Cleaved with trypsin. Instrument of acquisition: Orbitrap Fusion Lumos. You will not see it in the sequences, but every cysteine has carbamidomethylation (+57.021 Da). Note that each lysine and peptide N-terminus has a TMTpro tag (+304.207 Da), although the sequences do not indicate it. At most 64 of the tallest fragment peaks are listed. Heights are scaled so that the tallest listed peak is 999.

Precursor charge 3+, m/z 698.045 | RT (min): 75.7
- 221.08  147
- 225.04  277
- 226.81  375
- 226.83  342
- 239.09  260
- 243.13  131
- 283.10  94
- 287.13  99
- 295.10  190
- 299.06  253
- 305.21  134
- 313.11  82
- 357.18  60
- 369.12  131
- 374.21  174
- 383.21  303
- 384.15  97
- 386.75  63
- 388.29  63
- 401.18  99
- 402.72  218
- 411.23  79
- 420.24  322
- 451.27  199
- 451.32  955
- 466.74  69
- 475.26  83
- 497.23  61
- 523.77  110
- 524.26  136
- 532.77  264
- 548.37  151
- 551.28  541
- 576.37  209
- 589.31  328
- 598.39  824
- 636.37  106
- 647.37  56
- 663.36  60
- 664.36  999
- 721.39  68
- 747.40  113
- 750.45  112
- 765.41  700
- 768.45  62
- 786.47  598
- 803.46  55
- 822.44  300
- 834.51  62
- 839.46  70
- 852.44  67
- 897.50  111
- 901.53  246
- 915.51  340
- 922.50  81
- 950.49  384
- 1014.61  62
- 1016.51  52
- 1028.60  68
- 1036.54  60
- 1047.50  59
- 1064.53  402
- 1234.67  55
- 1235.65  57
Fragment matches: 451.32 = y1 | 598.39 = y2 | 786.47 = y4 | 915.51 = y5 | 1028.60 = y6 | 420.24 = b1 | 551.28 = b2 | 664.36 = b3 | 765.41 = b4 | 822.44 = b5 | 950.49 = b6 | 1064.53 = b7 | 768.45 = y4-H2O | 897.50 = y5-H2O | 747.40 = b4-H2O | 1047.50 = b7-NH3 | 636.37 = a3 | 922.50 = a6 | 1036.54 = a7 | 243.13 = int(LE) | 287.13 = int(TGQ) | 357.18 = int(NLE) | 401.18 = int(TGQN) | 305.21 = cleaved tag
Assignment: N(deam)MLTGQNLESTFK
Reliability: 0.99
Mods: deamidation on N1 | Explained intensity: 57% | Cleavages seen: 11 of 12 | Organism: Bdellovibrio bacteriovorus | Neutral mass: 2091.113 Da | Order not fixed by the main ion series: S10-T11